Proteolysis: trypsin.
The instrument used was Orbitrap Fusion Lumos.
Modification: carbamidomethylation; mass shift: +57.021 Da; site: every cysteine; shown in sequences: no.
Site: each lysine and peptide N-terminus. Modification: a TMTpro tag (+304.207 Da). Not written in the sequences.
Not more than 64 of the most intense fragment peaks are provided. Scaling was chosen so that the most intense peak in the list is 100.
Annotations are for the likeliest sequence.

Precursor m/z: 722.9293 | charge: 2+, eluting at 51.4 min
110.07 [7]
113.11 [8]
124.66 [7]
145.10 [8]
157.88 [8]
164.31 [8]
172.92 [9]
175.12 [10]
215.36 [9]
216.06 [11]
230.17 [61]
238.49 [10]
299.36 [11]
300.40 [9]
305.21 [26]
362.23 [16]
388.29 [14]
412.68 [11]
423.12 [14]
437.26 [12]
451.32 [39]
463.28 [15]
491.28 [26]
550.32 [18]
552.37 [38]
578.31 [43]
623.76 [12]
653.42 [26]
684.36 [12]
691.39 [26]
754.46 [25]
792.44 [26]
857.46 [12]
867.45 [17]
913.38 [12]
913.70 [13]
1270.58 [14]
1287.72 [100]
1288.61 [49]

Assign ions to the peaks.
305.21: intact tag; 362.23: b1; 451.32: y1; 463.28: a2; 491.28: b2; 550.32: a3; 552.37: y2; 578.31: b3; 653.42: y3; 691.39: b4; 754.46: y4; 792.44: b5

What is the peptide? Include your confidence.
GESLTTTK, probability 99%